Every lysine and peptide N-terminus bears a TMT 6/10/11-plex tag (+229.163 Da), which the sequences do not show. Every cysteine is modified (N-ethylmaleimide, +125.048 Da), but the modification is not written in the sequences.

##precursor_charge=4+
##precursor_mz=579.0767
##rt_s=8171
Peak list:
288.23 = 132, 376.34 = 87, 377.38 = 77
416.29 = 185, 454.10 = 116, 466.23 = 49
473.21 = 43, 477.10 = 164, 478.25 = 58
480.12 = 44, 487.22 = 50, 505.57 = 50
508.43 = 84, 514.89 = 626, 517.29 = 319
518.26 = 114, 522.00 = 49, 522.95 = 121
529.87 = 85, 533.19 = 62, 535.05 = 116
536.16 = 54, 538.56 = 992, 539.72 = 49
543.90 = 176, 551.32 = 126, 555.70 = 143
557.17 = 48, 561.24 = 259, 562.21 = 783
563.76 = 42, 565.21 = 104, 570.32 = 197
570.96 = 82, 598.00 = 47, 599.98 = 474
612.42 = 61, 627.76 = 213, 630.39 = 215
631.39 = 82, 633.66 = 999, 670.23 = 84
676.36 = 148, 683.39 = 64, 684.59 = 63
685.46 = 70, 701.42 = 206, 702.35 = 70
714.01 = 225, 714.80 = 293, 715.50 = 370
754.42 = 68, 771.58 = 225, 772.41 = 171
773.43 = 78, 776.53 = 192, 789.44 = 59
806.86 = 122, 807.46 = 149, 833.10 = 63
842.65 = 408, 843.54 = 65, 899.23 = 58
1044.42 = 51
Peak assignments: 288.23 y2 | 416.29 y3 | 517.29 y4 | 518.26 y4 M+1 | 551.32 y10-H2O++ | 598.00 b9++ | 612.42 y5-H2O | 630.39 y5 | 631.39 y5 M+1 | 633.66 b10++ | 683.39 y6-H2O | 701.42 y6 | 702.35 y6 M+1 | 714.80 b11++ | 754.42 y7-H2O | 771.58 b12++ | 806.86 b13++ | 842.65 b14++ | 899.23 b15++
Sequence: ASHNLAELEAYLAALTQLR
P(correct): 0.99
Alternative assignments: n/a
Modified residues: only the fixed ones
Elemental formula: C100[13C]4H170N27[15N]O31
Monoisotopic mass: 2312.2691 Da
Matched intensity: 34%
Backbone bonds with an ion: 9 of 18
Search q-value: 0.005
Protein's organism: Mus musculus

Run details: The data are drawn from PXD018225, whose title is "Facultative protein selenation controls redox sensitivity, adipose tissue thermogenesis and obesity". The sample under study is from Mus musculus. Enzyme used for proteolysis: trypsin. Spectra were recorded on LTQ Orbitrap Velos using CID fragmentation. MS2 resolution: low (0.5 m/z tolerance).